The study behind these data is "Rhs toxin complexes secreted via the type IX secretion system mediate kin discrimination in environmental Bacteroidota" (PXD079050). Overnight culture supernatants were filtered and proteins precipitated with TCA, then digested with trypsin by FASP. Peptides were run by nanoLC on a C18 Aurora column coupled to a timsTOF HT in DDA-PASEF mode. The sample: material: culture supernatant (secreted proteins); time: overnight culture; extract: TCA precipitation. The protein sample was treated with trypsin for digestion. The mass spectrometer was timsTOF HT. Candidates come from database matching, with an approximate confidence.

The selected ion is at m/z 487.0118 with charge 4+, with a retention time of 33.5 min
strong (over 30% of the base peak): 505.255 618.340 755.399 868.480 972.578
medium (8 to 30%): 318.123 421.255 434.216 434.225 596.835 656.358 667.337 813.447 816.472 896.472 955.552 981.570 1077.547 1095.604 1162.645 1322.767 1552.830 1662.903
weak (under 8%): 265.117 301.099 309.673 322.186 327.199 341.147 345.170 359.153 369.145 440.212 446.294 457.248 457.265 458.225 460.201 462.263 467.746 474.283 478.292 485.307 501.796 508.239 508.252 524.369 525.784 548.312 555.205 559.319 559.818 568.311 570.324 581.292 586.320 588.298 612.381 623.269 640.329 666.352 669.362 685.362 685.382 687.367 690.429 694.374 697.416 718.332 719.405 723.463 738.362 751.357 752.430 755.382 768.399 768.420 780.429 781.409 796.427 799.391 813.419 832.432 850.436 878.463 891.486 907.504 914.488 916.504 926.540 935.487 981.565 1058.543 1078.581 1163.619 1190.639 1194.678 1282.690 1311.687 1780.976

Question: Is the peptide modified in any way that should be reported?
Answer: Yep: carbamidomethylation on C15.

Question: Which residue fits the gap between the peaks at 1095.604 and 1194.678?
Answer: Observed difference: 99.074. Matching residue: valine (V). Residue mass: 99.068.

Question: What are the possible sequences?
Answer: YTKDDKVNLIHIAVC(+57.02)R 0.99

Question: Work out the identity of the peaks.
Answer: [(434.216, "y3"), (505.255, "y4"), (618.340, "y5"), (309.673, "y5++"), (755.399, "y6"), (868.480, "y7"), (981.565, "y8"), (1095.604, "y9"), (548.312, "y9++"), (1194.678, "y10"), (1322.767, "y11"), (719.405, "y12++"), (1552.830, "y13"), (891.486, "y15++"), (265.117, "b2"), (508.239, "b4"), (623.269, "b5"), (751.357, "b6"), (850.436, "b7"), (1077.547, "b9"), (1190.639, "b10"), (318.123, "y2-NH3"), (738.362, "y6-NH3"), (1078.581, "y9-NH3"), (768.399, "y13-NH3++"), (1662.903, "y14-H2O"), (832.432, "b7-H2O"), (1162.645, "a10"), (322.186, "int(HIA)"), (359.153, "int(KDD)"), (421.255, "int(HIAV)"), (458.225, "int(DDKV)"), (460.201, "int(TKDD)")]

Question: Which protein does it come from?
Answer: Uncharacterized protein (D1632_03075, A0A3M7LFK8), residues 46 to 61; the same sequence is also encoded elsewhere (other genes: 1).